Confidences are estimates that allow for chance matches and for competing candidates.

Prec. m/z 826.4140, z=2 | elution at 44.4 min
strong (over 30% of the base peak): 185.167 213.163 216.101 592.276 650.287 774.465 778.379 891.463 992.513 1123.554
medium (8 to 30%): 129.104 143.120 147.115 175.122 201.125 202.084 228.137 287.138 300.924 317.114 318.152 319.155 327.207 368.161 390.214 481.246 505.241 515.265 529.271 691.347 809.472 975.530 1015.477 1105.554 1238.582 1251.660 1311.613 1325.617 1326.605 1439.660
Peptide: VLNSDMTLSVSDNTR 99%
Mods: none
Molecular formula: C66H114N20O27S
Precursor mass error: +15.2 ppm
Bonds covered: 12 of 14
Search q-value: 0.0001
Ion assignments:
175.122 y1+
185.167 a2+
201.125 internal LS
202.084 internal NS
213.163 b2+
216.101 internal NT
228.137 internal LN
317.114 internal NSD
327.207 b3+
390.214 y3+
505.241 y4+
529.271 b5+
592.276 y5+
691.347 y6+
778.379 y7+
891.463 y8+
992.513 y9+
1105.554 y10-H2O+
1123.554 y10+
1238.582 y11+
1325.617 y12+
1439.660 y13+

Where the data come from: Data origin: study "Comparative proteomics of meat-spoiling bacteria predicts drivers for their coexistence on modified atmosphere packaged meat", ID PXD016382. Experimental condition: material: bacterial cells; medium: meat simulation medium; time: exponential growth phase. Digestion protease: trypsin. The mass spectrometer used was Q Exactive HF-X, with HCD as the fragmentation method.